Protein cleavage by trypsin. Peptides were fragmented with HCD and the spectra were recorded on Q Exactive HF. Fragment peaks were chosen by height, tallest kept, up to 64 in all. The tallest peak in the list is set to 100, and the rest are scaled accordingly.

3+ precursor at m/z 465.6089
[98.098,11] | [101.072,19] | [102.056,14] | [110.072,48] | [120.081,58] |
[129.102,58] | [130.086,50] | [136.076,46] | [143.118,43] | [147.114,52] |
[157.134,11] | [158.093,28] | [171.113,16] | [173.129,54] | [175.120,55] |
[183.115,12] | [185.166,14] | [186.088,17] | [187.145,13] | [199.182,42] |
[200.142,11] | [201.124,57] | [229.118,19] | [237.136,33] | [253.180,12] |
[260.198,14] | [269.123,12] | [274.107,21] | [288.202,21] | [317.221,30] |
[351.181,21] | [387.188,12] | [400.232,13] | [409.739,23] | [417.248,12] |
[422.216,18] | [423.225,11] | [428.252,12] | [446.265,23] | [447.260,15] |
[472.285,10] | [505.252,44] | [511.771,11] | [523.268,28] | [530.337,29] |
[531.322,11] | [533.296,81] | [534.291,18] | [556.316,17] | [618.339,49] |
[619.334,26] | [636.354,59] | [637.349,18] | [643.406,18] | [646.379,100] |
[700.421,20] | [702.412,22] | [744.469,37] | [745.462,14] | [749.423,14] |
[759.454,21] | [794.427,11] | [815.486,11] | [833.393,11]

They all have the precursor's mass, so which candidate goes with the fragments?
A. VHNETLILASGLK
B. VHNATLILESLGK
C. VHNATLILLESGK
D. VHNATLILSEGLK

The answer is D. Matches among the b and y ions: 5 for A, 11 for B, 10 for C and 13 for D.

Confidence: 99%
Assignments: y6 646.38; y5 533.30; b6 636.35; y1-18 129.10; int. LS 201.12; int. LS-28 173.13; y1 147.11; y1-17 130.09; b6-18 618.34; H immonium 110.07; b5-18 505.25; int. GL-28 143.12; b2 237.14; y3 317.22; b5 523.27; int. NA-28 158.09; b6-17 619.33; y4 446.27; y7 759.45; int. SEG 274.11; b3 351.18; b4 422.22; int. NA 186.09; int. GL 171.11; y2 260.20; E immonium 102.06; b7 749.42; int. LSEG 387.19; y4-18 428.25; int. LS-18 183.12